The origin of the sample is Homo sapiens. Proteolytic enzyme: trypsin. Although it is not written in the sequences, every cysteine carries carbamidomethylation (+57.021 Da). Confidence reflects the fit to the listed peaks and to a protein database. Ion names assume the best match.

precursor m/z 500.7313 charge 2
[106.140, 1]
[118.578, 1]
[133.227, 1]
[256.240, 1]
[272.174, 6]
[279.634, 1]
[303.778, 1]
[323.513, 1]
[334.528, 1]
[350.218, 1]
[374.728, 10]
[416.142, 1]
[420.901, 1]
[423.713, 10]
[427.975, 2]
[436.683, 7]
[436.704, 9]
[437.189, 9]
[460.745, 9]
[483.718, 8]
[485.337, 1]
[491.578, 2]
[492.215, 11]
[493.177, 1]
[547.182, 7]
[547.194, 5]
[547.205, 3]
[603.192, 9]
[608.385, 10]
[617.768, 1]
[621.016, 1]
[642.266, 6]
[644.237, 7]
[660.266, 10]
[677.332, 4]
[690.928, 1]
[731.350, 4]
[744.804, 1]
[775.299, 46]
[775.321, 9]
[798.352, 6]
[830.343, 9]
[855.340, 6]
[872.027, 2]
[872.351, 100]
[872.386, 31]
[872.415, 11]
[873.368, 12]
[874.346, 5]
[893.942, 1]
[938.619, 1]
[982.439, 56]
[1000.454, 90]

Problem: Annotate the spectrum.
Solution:
547.19  y3
660.27  y4
775.30  y5
872.35  y6
436.68  y6²⁺
642.27  y4-H2O
855.34  y6-NH3
492.22  prec-NH3²⁺

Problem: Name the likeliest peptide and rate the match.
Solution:
  KPDIY[Phospho]ER (0.95)